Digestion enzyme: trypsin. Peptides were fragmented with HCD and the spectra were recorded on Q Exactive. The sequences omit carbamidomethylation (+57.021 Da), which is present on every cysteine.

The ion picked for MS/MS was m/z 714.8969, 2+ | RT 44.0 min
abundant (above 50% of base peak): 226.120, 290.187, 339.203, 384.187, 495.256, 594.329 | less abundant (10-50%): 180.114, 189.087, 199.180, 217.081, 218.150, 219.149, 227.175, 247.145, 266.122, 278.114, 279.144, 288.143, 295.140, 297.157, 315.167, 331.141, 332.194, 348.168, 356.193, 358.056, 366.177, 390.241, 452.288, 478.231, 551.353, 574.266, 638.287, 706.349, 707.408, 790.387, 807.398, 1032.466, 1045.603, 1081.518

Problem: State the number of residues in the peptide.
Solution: 13 residues long.

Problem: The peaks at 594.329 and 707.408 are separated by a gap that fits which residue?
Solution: The difference is 113.079, which corresponds to leucine or isoleucine (L/I), residue mass 113.084.

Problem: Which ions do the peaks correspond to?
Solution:
y(2) +AK 218.150
y(3) +N 332.194
y(4) +Y 495.256
y(5) +V 594.329
y(6) +L 707.408
y(9) +PQL 1045.603
b(3) +[Gln->pyro-Glu]-QGK 297.157
b(4) +S 384.187
y(3)-NH3 315.167
y(4)-NH3 478.231
b(3)-H2O 279.144
b(4)-H2O 366.177
a(4) 356.193
int. LL-CO 199.180
int. PQ 226.120
int. LL 227.175
int. YN 278.114
int. PQL 339.203
int. PQLL 452.288
int. PQLLV 551.353

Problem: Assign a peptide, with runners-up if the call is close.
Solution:
- [Gln->pyro-Glu]-QGKSPQLLVYNAK (confident, 99%)

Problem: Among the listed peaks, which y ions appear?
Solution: y2, y3, y4, y5, y6 and y9.

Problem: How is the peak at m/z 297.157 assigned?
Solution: The peak at m/z 297.157 comes from b(3), that is, the first 3 residues (QGK), charge 1+.

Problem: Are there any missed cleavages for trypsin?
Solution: The enzyme failed to cut after K3, giving a count of 1.